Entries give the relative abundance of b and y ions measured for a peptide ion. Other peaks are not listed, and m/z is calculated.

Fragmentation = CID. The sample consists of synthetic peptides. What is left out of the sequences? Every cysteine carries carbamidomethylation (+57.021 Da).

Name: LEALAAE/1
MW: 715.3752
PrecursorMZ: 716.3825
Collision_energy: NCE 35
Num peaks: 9
243.134 5 b_2
290.135 1 y_3
314.171 16 b_3
403.219 7 y_4
427.255 11 b_4
474.256 12 y_5
498.292 49 b_5
569.329 100 b_6
603.298 2 y_6

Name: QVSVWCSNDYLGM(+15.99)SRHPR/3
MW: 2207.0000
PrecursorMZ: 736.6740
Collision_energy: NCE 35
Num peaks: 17
228.134 2 b_2
414.235 1 b_4
428.714 2 y_7 2+
485.256 1 y_8 2+
566.788 12 y_9 2+
600.314 4 b_5
624.301 2 y_10 2+
652.364 2 y_5
681.323 5 y_11 2+
724.839 21 y_12 2+
804.854 49 y_13 2+
897.894 100 y_14 2+
900.396 3 b_15 2+
947.428 11 y_15 2+
961.420 3 b_8
990.944 75 y_16 2+
1040.478 1 y_17 2+

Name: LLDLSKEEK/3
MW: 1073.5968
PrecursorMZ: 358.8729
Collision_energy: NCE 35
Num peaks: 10
147.113 2 y_1
227.175 8 b_2
276.155 6 y_2
310.666 1 y_5 2+
342.202 3 b_3
367.208 6 y_6 2+
400.232 3 b_7 2+
424.722 100 y_7 2+
481.264 87 y_8 2+
620.325 4 y_5

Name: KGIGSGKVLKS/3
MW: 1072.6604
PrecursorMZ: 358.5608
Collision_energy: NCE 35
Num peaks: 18
106.050 2 y_1
186.124 1 b_2
223.652 4 y_4 2+
234.145 2 y_2
287.700 2 y_5 2+
314.692 10 b_7 2+
316.211 2 y_6 2+
347.229 100 y_3
388.237 4 y_8 2+
420.769 6 b_9 2+
443.261 1 b_5
444.779 7 y_9 2+
446.297 9 y_4
473.290 59 y_10 2+
484.816 25 b_10 2+
628.378 2 b_7
775.467 2 y_8
840.530 1 b_9

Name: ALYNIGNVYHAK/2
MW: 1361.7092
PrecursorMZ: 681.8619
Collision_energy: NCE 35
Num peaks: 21
218.150 2 y_2
348.192 3 b_3
355.209 8 y_3
462.235 11 b_4
508.270 7 y_9 2+
518.272 20 y_4
575.319 19 b_5
589.801 55 y_10 2+
617.341 8 y_5
632.340 2 b_6
646.343 5 y_11 2+
731.383 9 y_6
746.383 3 b_7
788.405 100 y_7
845.452 7 b_8
901.489 21 y_8
1008.515 3 b_9
1015.532 21 y_9
1145.574 9 b_10
1178.595 8 y_10
1216.611 5 b_11